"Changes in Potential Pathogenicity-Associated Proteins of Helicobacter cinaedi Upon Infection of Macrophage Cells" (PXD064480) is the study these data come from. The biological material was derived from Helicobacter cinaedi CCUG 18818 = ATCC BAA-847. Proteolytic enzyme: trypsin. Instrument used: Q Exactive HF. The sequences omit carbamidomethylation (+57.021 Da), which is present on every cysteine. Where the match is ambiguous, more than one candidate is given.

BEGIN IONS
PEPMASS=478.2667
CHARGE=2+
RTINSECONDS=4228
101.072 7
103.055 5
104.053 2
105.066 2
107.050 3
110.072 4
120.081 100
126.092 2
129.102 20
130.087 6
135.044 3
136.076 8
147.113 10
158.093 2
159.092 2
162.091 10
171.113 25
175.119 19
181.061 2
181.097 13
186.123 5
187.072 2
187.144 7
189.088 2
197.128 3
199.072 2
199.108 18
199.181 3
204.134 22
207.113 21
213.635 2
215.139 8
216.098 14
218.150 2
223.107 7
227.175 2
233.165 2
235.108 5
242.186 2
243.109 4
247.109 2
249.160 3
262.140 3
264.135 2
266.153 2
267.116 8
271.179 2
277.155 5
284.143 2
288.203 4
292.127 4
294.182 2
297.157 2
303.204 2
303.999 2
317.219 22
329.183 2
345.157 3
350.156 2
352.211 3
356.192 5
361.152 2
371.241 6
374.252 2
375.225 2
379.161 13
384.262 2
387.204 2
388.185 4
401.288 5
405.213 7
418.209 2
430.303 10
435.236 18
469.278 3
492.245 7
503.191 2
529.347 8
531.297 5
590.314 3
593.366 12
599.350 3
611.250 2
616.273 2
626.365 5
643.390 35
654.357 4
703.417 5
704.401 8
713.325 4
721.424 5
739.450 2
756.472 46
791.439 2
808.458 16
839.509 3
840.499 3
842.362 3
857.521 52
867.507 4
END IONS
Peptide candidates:
1. FSQYLLGK (prob. 99%)
PTMs: none; Theoretical neutral mass: 954.5175 Da; Precursor mass error: +1.4 ppm; Intensity explained: 39%; Backbone bonds with an ion: 7 of 7; Protein: Biotin sulfoxide reductase (bisC, A0AAI8MPH3); Position in protein: 321-328; Taxon: Helicobacter cinaedi; Stretches of unproven order: none
Assigned peaks: 101.072 imm(Q); 120.081 imm(F); 129.102 y1-H2O+; 130.087 y1-NH3+; 136.076 imm(Y); 147.113 y1+; 186.123 y2-H2O+; 204.134 y2+; 207.113 a2+; 235.108 b2+; 317.219 y3+; 345.157 b3-H2O+; 361.152 int SQY-H2O; 379.161 int SQY; 405.213 int QYL; 430.303 y4+; 492.245 int SQYL; 593.366 y5+; 704.401 y6-NH3+; 721.424 y6+; 808.458 y7+
Likely interfering peptide: PTINQLIR (2+, m/z 477.79): 175.119 y1+; 199.108 b2+; 288.203 y2+; 401.288 y3+; 529.347 y4+; 643.390 y5+; 756.472 y6+; 857.521 y7+